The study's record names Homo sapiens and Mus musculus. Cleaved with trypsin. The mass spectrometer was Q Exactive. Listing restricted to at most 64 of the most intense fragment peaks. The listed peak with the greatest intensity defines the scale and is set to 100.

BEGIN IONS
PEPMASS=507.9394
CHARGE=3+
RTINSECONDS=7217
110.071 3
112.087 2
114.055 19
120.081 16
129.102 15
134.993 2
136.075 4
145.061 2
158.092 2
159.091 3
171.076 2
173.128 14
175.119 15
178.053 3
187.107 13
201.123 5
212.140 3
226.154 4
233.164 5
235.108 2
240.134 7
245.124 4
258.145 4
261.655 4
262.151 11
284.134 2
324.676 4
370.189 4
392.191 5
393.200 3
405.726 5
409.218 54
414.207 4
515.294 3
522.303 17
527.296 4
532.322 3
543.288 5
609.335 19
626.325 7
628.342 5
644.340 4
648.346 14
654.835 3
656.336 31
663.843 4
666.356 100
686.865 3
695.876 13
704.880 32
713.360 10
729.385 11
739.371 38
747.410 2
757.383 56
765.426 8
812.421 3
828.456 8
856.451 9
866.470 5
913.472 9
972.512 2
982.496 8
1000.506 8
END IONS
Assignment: (ac)-AGSRLETVGSIFSR - firm, 99%
Mods: acetylation on the N-terminus; Calculated monoisotopic mass: 1520.7947 Da; Error: +1.1 ppm; Matched intensity: 84%; Backbone bonds with an ion: 12 of 13; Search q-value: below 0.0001; Protein: Small ribosomal subunit protein mS23 (MRPS23, Q9Y3D9); Neutral mass: 1520.796 Da; Order not shown by the fragments: S3-R4
Peaks accounted for:
- R-NH3 immonium, 112.09
- b1+, 114.06
- F immonium, 120.08
- internal GS, 145.06
- y1-NH3+, 158.09
- b2+, 171.08
- internal TV-CO, 173.13
- y1+, 175.12
- internal TV, 201.12
- internal FS, 235.11
- internal TVG-H2O, 240.13
- y2-NH3+, 245.12
- internal TVG, 258.15
- y4++, 261.66
- y2+, 262.15
- y6-H2O++, 324.68
- b7-H2O++, 370.19
- y3-NH3+, 392.19
- y3+, 409.22
- b4+, 414.21
- y4+, 522.30
- b5+, 527.30
- y5+, 609.34
- a6+, 628.34
- y6-H2O+, 648.35
- b6+, 656.34
- y6+, 666.36
- y13-H2O++, 695.88
- y13++, 704.88
- a7+, 729.39
- b7-H2O+, 739.37
- y7-H2O+, 747.41
- b7+, 757.38
- y7+, 765.43
- a8+, 828.46
- b8+, 856.45
- y8+, 866.47
- b9+, 913.47
- a10+, 972.51
- b10-H2O+, 982.50
- b10+, 1000.51